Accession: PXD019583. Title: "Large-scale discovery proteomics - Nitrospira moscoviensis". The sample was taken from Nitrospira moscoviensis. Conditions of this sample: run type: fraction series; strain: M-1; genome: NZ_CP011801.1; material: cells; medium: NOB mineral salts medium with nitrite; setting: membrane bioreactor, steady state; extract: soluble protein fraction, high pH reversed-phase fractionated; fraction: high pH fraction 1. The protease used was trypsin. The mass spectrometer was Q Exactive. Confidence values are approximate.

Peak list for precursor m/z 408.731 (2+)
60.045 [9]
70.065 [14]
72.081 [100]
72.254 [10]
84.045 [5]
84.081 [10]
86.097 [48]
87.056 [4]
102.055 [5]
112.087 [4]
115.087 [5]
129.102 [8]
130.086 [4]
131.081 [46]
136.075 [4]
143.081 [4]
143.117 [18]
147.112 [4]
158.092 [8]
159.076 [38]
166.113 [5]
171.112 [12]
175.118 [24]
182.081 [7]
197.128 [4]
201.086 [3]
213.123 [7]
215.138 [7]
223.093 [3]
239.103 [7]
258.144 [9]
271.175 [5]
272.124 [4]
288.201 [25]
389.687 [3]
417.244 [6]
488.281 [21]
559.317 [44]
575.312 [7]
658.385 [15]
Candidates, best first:
- SAVAAELR [99%]
Modified residues: none | Elemental formula: C34H61N11O12 | Calculated mass: 815.4501 Da | Matched intensity: 81% | From protein: uroporphyrinogen-III C-methyltransferase (cobA, A0A0K2GAM7) | Location: 272-279 | Species: Nitrospira moscoviensis | Precursor neutral mass: 815.447 Da | Order not shown by the fragments: S1-A2
Peak annotations:
| m/z | ion |
|---|---|
| 72.081 | imm(V) |
| 86.097 | imm(L/I) |
| 131.081 | a2 |
| 559.317 | y5 |
| 159.076 | b2 |
| 288.201 | y2 |
| 175.118 | y1 |
| 488.281 | y4 |
| 143.117 | internal-AV-CO |
| 658.385 | y6 |
| 171.112 | internal-AV |
| 60.045 | a1 |
| 258.144 | b3 |
| 158.092 | y1-NH3 |
| 417.244 | y3 |
| 271.175 | y2-NH3 |
| 102.055 | imm(E) |
| 115.087 | internal-AA-CO |
| 84.045 | imm(E-H2O) |
| 112.087 | imm(R-NH3) |
| 143.081 | internal-AA |
| 272.124 | internal-AAE |
| 201.086 | internal-AE |